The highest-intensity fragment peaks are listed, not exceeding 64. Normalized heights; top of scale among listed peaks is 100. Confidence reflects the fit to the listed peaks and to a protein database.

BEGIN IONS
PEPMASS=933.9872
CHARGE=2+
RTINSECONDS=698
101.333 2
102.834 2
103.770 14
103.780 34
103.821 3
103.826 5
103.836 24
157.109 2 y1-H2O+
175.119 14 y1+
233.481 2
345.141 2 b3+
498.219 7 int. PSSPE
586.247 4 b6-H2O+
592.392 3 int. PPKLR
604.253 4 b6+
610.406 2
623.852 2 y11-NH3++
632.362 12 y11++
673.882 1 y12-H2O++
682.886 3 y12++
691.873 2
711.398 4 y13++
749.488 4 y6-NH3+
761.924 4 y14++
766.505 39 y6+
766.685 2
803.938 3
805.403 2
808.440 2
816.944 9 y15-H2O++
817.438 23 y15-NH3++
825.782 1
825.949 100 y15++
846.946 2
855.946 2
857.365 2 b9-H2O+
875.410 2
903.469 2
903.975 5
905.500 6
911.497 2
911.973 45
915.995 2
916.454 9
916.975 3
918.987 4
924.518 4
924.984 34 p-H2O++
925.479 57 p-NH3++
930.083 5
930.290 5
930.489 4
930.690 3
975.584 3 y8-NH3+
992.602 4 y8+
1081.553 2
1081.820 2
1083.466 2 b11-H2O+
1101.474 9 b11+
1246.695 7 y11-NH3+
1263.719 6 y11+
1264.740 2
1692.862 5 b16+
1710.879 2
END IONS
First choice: TDQTGTPSSPEPPKLRR
Match confidence: very high
Close rivals: none in contention
Theoretical neutral mass: 1865.9595 Da
Matched intensity: 64%
From protein: Uncharacterized protein (Amuc_0126, B2ULS6)
Residues: 2-18
Protein's organism: Akkermansia muciniphila
Residues whose order the peaks leave open: T1-D2, P7-S9, P10-E11, P12-R16

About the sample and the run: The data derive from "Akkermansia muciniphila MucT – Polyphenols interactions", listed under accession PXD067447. Source species: Akkermansia muciniphila ATCC BAA-835. Peptides were produced with trypsin as the protease. Mass spectrometer: Orbitrap Exploris 480. Fragmentation method: HCD.